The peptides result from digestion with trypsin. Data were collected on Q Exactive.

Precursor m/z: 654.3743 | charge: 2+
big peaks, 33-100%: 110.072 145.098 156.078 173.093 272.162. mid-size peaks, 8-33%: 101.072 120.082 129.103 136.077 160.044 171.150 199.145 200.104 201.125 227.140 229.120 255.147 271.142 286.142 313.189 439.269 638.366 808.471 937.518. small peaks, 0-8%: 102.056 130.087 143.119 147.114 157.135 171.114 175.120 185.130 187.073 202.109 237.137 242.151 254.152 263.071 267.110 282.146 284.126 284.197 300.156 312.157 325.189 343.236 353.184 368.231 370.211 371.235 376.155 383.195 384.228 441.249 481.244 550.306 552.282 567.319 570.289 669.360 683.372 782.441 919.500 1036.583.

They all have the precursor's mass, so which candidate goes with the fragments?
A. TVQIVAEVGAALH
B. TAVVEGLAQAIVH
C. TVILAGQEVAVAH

Option B, TAVVEGLAQAIVH. b and y ions matched: 3 for A, 11 for B and 2 for C.

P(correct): 99%
Ions assigned:
- immonium Q, 101.07
- immonium E, 102.06
- immonium H, 110.07
- internal AV-28, 143.12
- a2, 145.10
- y1, 156.08
- internal LA-28, 157.14
- internal AV, 171.11
- internal VV-28, 171.15
- b2, 173.09
- internal LA, 185.13
- internal EG, 187.07
- internal VV, 199.15
- internal AQ, 200.10
- internal VE-28, 201.13
- internal VE, 229.12
- y2-18, 237.14
- internal GLA, 242.15
- b3-18, 254.15
- y2, 255.15
- internal AQA, 271.14
- b3, 272.16
- internal EGL-18, 282.15
- internal AIV, 284.20
- internal VEG, 286.14
- internal EGL, 300.16
- internal LAQ, 313.19
- a4, 343.24
- y3, 368.23
- internal GLAQ, 370.21
- b4, 371.24
- internal LAQA, 384.23
- y4, 439.27
- y5-17, 550.31
- y6, 638.37
- y8, 808.47
- y9-18, 919.50
- y9, 937.52
- y10, 1036.58